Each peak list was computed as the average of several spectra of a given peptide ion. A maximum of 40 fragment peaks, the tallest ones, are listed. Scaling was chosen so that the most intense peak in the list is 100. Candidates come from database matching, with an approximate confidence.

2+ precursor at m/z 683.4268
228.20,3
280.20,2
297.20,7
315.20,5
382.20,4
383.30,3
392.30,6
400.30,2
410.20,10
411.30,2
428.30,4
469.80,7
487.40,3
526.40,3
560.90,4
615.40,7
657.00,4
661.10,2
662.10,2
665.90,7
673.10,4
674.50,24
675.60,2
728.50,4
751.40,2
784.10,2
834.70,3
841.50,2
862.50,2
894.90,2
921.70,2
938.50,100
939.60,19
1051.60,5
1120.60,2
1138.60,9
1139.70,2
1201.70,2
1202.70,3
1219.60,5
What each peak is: 487.40: y4, 615.40: y5 +Q, 728.50: y6 +L, 841.50: y7 +L, 938.50: y8 +P, 469.80: y8²⁺, 1051.60: y9 +L, 526.40: y9²⁺, 1138.60: y10 +S, 315.20: b3 +LNS, 428.30: b4 +L, 751.40: b7 +PLL, 1120.60: b10 +QQL, 297.20: b3-H2O, 410.20: b4-H2O, 862.50: b8-NH3, 1201.70: b11-H2O, 1202.70: b11-NH3, 400.30: a4, 674.50: precursor-H2O²⁺, 939.60: y8 iso1, 1139.70: y10 iso1
Possible identities:
1. LNSLPLLQQLVK | near certain, 99%
PTMs: none; Share of listed intensity explained: 79%; Cleavages seen: 8 of 11; Order not fixed by the main ion series: L1-N2, Q9-L10, V11-K12

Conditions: The specimen is from Schizosaccharomyces pombe. Dissociation method: CID. Low-resolution MS/MS; allow 0.5 m/z on fragment masses.